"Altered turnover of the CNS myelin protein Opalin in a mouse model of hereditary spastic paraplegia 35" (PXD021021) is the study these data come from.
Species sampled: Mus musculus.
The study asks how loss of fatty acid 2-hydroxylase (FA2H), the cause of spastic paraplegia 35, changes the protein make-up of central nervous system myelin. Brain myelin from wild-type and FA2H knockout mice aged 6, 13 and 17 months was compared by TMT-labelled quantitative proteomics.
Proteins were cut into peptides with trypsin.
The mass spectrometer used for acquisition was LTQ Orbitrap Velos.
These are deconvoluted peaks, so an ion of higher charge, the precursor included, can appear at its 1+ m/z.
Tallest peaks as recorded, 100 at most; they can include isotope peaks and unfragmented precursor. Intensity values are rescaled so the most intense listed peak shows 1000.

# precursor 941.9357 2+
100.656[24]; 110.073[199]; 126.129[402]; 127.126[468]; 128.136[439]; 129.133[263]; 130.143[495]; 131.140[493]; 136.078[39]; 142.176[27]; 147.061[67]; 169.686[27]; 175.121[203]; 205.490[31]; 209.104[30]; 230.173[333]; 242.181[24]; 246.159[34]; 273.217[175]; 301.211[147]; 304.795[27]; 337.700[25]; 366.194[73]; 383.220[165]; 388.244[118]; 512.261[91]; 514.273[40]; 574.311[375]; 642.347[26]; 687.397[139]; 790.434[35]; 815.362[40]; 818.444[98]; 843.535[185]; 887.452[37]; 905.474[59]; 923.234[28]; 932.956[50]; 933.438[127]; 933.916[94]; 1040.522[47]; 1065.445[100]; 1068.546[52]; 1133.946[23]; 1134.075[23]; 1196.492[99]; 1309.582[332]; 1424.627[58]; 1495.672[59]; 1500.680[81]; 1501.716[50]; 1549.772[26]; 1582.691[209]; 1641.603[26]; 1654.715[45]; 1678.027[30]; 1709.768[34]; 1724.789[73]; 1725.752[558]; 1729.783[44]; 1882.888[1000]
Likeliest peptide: (+229.16)-ASADLMSYC(+71.04)EEHAR (0.99)
Modified residues: a TMT 6/10/11-plex tag on the N-terminus and propionamide on C9
Molecular formula: C75[13C]4H124N21[15N]O27S2
Precursor mass error: +0.9 ppm
Share of listed intensity explained: 78%
Cleavages seen: 11 of 13
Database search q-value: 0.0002
Species: Mus musculus
Ion assignments:
110.073	immonium H
126.129	tag reporter
127.126	tag reporter
128.136	tag reporter
129.133	tag reporter
130.143	tag reporter
131.140	tag reporter
136.078	immonium Y
175.121	y1
209.104	HA internal
230.173	intact tag
246.159	y2
273.217	a1
301.211	b1
366.194	y3-NH3
383.220	y3
388.244	b2
512.261	y4
574.311	b4
687.397	b5
815.362	y6
818.444	b6
905.474	b7
933.438	precursor-NH3++
1068.546	b8
1196.492	y9
1309.582	y10
1500.680	b11
1582.691	y13
1882.888	precursor